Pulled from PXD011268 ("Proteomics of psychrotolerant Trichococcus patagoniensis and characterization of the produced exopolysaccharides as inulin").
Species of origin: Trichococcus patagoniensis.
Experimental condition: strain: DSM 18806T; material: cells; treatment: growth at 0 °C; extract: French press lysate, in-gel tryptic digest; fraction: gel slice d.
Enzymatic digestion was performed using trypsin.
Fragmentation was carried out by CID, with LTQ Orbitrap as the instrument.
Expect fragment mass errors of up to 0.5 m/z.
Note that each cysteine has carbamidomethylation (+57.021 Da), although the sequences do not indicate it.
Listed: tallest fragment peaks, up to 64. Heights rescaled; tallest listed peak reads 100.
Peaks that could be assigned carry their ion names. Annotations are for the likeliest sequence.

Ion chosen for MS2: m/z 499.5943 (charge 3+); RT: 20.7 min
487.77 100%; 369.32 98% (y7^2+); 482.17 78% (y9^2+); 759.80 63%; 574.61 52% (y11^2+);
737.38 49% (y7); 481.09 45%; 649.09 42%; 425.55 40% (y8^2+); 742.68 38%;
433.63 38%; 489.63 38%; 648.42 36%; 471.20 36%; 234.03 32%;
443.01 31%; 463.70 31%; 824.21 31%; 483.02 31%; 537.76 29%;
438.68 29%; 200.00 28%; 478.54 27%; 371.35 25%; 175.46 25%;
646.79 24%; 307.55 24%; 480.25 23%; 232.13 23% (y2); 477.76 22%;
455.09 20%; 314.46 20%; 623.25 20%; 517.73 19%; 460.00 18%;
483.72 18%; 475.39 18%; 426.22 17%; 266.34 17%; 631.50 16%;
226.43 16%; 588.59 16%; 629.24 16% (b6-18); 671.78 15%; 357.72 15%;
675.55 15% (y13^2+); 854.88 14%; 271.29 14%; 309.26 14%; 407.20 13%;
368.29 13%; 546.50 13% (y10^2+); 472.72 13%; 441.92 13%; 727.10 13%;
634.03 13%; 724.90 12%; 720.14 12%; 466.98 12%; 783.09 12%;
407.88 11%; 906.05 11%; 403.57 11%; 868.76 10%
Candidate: M[+15.9949]SNGQIIPIHASGR
Probability: 99%
Elemental formula: C62H105N21O20S; Error: +3.0 ppm; Matched intensity: 23%; Bonds covered: 7 of 13; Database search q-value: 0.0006; Protein match: tRNA pseudouridine synthase A (truA, A0A2T5IHE4); Residues: 40-53; Protein's organism: Trichococcus patagoniensis; Neutral mass: 1495.761 Da; Order not shown by the fragments: S2-N3, P8-S12, G13-R14